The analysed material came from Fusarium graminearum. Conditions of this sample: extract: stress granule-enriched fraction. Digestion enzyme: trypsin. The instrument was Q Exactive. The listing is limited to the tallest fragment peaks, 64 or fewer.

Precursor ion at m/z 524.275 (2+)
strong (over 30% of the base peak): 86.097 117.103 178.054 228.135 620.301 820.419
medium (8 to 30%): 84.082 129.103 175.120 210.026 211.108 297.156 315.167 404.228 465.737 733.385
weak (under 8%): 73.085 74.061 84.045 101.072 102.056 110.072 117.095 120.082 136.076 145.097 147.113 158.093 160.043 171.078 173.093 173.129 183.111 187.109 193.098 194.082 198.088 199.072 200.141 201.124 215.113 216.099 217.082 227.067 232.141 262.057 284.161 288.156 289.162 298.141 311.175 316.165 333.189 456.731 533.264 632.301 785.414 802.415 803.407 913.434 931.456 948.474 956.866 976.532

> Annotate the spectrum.
175.120 -> y1 +R, 232.141 -> y2 +G, 333.189 -> y3 +T, 404.228 -> y4 +A, 533.264 -> y5 +E, 620.301 -> y6 +S, 733.385 -> y7 +L, 820.419 -> y8 +S, 948.474 -> y9 +Q, 228.135 -> b2 +VQ, 315.167 -> b3 +S, 158.093 -> y1-NH3, 215.113 -> y2-NH3, 316.165 -> y3-NH3, 802.415 -> y8-H2O, 931.456 -> y9-NH3, 465.737 -> y9-H2O^2+, 211.108 -> b2-NH3, 297.156 -> b3-H2O, 298.141 -> b3-NH3, 200.141 -> a2, 145.097 -> int(AT-CO), 173.093 -> int(AT), 173.129 -> int(SL-CO), 183.111 -> int(SL-H2O), 198.088 -> int(QS-H2O), 199.072 -> int(SE-H2O), 201.124 -> int(SL), 216.099 -> int(QS), 217.082 -> int(SE), 288.156 -> int(SLS), 74.061 -> immonium T, 84.045 -> immonium E-H2O, 86.097 -> immonium L/I, 101.072 -> immonium Q, 102.056 -> immonium E

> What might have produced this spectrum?
VQSLSEATGR
Assignment confidence: 99%

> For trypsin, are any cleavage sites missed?
It has none.